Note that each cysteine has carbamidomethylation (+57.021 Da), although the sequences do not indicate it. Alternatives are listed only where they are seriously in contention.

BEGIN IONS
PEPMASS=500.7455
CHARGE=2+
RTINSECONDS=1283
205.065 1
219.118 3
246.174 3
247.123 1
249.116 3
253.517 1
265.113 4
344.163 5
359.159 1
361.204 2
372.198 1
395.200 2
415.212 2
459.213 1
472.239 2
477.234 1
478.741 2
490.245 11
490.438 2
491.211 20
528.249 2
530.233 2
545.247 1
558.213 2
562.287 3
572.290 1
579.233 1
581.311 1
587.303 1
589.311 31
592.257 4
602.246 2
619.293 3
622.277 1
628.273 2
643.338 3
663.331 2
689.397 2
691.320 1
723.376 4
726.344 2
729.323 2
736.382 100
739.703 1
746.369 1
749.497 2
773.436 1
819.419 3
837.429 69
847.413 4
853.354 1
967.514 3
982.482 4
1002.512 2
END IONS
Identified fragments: y2 +VK = 246.17; y3 +D = 361.20; y4 +E = 490.25; y5 +V = 589.31; y6 +F = 736.38; y7 +T = 837.43; b2 +YT = 265.11; y4-H2O = 472.24; y5-NH3 = 572.29; y7-H2O = 819.42; b5-H2O = 622.28; int(FVED) = 491.21
Best candidate: YTFVEDVK, 99%
Mods: none
Formula: C47H69N9O15
Monoisotopic mass: 999.4913 Da
Share of listed intensity explained: 74%
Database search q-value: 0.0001
Protein match: T-complex protein 1 subunit zeta (PDIGIT_LOCUS11631, A0A9W4UP18)
Precursor neutral mass: 999.476 Da
Order not shown by the fragments: V7-K8

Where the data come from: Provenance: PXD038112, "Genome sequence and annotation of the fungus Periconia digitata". The biological source of the sample is Periconia digitata. Experimental condition: strain: Y3 (CNCM I-4278); material: mycelium. Digestion protease: trypsin. Acquired on timsTOF Pro.